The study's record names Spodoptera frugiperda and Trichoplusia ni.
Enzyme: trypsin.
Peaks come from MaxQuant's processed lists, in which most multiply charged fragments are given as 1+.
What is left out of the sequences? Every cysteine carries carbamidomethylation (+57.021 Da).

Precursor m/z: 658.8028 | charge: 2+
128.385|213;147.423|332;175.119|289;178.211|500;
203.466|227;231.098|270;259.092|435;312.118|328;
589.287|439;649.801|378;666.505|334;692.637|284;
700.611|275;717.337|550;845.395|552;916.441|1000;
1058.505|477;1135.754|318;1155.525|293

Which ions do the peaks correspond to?
175.12 is y1 +R | 589.29 is y4 +HYN | 717.34 is y5 +Q | 845.40 is y6 +Q | 916.44 is y7 +A | 1058.51 is y9 +AA | 259.09 is b2 +EE | 312.12 is b3-H2O | 231.10 is a2 | 649.80 is parent-H2O++

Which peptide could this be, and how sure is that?
1) EEAAAQQHYNR [very high]